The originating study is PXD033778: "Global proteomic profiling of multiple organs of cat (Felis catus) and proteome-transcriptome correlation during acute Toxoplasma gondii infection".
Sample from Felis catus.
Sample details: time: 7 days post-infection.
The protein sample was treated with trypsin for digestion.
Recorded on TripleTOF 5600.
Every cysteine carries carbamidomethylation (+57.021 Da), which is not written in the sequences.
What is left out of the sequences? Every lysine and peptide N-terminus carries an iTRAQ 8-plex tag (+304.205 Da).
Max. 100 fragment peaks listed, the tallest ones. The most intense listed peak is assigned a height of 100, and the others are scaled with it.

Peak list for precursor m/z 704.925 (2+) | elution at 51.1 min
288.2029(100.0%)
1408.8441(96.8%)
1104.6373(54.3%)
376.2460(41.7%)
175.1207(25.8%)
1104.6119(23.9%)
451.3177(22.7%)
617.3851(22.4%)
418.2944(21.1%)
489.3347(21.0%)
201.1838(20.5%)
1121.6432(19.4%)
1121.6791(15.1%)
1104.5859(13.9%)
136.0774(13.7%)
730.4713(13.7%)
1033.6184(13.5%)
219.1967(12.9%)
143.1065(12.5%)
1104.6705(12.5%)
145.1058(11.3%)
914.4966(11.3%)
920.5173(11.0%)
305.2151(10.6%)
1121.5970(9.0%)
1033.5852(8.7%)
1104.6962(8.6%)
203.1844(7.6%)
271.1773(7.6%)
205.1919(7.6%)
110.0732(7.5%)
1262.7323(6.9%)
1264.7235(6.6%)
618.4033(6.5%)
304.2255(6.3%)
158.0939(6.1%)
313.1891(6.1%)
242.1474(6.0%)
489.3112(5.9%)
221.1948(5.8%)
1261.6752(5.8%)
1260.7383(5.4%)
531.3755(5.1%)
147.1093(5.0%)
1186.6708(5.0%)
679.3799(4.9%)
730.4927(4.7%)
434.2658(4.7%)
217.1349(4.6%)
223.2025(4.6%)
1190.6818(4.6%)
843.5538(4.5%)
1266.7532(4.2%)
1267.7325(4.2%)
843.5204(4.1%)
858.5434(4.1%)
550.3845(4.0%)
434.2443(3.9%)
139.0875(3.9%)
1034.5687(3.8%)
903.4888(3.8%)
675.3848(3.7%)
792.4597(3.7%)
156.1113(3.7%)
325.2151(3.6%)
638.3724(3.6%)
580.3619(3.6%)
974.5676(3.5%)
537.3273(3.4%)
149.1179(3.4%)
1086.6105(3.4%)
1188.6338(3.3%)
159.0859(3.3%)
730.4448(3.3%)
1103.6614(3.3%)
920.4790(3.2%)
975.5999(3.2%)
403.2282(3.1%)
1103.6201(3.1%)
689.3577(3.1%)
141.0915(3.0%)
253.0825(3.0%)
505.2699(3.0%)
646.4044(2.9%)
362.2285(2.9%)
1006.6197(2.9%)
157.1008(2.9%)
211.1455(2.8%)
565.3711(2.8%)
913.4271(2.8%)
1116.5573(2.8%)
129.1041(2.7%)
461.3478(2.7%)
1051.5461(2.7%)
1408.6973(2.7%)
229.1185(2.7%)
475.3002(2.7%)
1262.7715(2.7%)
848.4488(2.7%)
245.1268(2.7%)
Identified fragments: 136.0774 = Imm-Y, 158.0939 = y_1-NH3, 175.1207 = y_1, 271.1773 = y_2-NH3, 288.2029 = y_2, 376.2460 = b_1, 403.2282 = y_3, 461.3478 = a_2, 489.3347 = b_2, 617.3851 = b_3, 679.3799 = y_5, 730.4713 = b_4, 792.4597 = y_6, 843.5538 = b_5, 903.4888 = y_7-NH3, 920.5173 = y_7, 1006.6197 = b_6, 1033.6184 = y_8, 1103.6201 = b_7-H2O, 1104.6119 = b_7-NH3, 1121.6432 = b_7, 1408.8441 = precursor
Interpretation: ALQLLYDLR
Probability: 99%
Mods: only the fixed ones; Bonds covered: 8 of 8; Source protein: Conserved oligomeric Golgi complex subunit 1 (COG1, A0ABI8AHD6); Location: 837-845; Taxon: Felis catus; Residues the ladder does not order: none